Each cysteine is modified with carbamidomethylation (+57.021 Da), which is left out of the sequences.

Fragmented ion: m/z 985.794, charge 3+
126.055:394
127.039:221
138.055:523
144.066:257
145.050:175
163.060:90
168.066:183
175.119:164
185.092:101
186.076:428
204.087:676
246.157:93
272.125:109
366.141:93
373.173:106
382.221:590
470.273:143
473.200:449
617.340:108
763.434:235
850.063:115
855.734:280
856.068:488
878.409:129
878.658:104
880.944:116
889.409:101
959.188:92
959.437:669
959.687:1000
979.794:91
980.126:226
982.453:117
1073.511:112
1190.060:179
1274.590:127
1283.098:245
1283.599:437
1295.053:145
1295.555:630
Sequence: TSTTPGHENCTFHHDLELDHRPPTR
Est. probability: 60%
Fragment ions: 175.12 [y1], 272.13 [b3-18], 373.17 [b4-18], 382.22 [y6^2], 470.27 [y4], 617.34 [y10^2], 763.43 [y6], 979.79 [precursor-18^3], 980.13 [precursor-18^3 13C], 1274.59 [y21-17^2], 1283.10 [y21^2], 1283.60 [y21^2 13C]

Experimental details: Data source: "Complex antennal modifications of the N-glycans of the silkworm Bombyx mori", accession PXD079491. The material is from Bombyx mori. Sample details: extract: HILIC glycopeptide enrichment, trypsin in-solution digest. The digesting enzyme was trypsin. The spectra come from Q Exactive HF, and fragmentation was by HCD.